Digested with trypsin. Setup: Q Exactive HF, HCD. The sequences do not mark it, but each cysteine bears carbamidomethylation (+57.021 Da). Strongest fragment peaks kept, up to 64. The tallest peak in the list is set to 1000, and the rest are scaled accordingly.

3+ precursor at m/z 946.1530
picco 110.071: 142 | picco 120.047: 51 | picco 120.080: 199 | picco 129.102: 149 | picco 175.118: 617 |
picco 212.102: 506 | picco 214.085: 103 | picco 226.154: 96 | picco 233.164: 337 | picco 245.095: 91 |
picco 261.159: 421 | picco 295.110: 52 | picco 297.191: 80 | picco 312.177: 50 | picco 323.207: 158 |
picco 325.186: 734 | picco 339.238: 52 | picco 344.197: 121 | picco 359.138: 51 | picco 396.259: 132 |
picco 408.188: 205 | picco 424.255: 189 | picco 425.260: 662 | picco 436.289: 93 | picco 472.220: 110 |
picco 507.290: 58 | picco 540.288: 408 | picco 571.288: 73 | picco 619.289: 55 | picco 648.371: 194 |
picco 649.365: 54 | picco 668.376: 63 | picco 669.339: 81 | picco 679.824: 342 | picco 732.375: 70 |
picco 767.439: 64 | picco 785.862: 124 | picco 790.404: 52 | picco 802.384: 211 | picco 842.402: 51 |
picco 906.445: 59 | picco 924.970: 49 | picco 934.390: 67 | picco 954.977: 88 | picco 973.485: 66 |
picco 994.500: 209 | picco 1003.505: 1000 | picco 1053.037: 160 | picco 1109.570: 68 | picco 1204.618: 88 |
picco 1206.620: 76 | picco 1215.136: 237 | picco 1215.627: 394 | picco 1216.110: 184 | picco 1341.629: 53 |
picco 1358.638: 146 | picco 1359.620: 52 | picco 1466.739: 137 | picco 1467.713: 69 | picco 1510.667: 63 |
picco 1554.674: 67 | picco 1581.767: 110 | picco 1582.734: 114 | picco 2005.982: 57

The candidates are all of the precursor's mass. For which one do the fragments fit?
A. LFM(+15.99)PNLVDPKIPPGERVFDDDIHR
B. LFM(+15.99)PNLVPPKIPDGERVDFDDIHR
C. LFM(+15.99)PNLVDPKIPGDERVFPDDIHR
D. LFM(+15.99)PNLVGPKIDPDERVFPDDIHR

B, peptide LFM(+15.99)PNLVPPKIPDGERVDFDDIHR. Matched b and y ions: 16 for A, 20 for B, 14 for C and 14 for D.

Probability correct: 99%
Peak labels: 1003.51 (y17^2); 325.19 (internal PNL); 425.26 (y3); 175.12 (y1); 212.10 (internal PN); 261.16 (b2); 540.29 (y4); 1215.63 (y21^2 M+1); 679.82 (y11^2); 233.16 (a2); 1215.14 (y21^2); 802.38 (y6); 994.50 (y17-H2O^2); 408.19 (b3); 120.08 (Imm-F); 648.37 (internal PPKIPD); 424.26 (internal PNLV); 1053.04 (y18^2); 323.21 (internal PPK); 1358.64 (y11); 110.07 (Imm-H); 785.86 (y13^2); 344.20 (b3-CH4SO); 472.22 (internal M(+15.99)PNL); 226.15 (internal PK); 436.29 (internal PPKI); 245.10 (internal M(+15.99)P); 954.98 (y16^2); 732.38 (b6); 1109.57 (y19^2); 767.44 (b7-CH4SO); 668.38 (b6-CH4SO); 906.45 (y15^2); 2005.98 (y17); 619.29 (b5); 339.24 (internal PKI); 295.11 (internal FM(+15.99)); 842.40 (y14^2); 359.14 (internal M(+15.99)PN); 312.18 (y2)